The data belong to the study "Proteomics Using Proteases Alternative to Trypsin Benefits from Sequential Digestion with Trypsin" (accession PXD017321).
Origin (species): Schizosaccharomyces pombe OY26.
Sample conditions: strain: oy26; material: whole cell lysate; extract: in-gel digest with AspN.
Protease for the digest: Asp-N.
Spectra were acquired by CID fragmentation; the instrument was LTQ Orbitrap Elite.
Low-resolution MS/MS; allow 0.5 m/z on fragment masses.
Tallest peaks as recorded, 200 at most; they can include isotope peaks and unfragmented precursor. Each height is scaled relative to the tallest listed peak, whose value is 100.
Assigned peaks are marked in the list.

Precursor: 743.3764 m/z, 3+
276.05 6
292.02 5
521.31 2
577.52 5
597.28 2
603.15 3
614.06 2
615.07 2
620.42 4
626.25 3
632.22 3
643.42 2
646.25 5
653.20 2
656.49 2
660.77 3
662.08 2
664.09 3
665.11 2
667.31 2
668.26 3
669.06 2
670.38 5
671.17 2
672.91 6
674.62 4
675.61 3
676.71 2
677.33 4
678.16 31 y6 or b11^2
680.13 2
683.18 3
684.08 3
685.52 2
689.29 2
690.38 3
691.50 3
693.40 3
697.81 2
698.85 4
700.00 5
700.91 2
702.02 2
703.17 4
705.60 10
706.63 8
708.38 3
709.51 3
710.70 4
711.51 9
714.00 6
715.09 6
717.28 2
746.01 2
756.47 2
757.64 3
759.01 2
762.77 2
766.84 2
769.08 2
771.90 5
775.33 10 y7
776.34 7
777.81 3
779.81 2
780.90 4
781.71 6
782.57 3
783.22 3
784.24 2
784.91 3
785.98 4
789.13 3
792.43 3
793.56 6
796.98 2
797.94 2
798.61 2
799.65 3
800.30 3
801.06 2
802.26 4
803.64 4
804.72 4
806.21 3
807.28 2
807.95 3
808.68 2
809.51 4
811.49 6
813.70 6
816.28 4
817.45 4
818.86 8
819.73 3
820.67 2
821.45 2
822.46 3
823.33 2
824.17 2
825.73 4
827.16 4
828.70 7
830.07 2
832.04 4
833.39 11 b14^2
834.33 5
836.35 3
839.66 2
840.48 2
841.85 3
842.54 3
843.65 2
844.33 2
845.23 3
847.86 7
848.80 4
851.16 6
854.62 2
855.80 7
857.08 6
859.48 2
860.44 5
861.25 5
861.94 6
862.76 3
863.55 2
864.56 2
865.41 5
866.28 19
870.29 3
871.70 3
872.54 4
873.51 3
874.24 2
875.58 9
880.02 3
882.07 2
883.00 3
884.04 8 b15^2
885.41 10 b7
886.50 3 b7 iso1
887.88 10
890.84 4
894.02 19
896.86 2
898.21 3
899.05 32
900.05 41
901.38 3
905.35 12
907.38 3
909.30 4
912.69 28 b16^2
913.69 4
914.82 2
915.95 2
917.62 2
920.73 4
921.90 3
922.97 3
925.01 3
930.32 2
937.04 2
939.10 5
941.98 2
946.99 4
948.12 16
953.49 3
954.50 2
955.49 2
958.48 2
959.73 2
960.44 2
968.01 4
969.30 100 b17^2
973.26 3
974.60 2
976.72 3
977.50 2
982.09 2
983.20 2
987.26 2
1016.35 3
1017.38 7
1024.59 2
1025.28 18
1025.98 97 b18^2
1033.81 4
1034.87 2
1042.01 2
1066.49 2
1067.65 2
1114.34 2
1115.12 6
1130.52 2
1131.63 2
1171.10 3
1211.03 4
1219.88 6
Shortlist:
* DQIQRIMRPTDVPDTGLLC[Carbamidomethyl] (0.99)
Modified residues: carbamidomethylation on C19
Molecular formula: C93H158N28O31S2
Intensity explained: 28%
Backbone bonds with an ion: 7 of 18
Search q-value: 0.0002
Source protein: Serine/threonine-protein phosphatase PP1-1 (dis2, P13681)
Protein positions: 183-201
Measured neutral mass: 2227.107 Da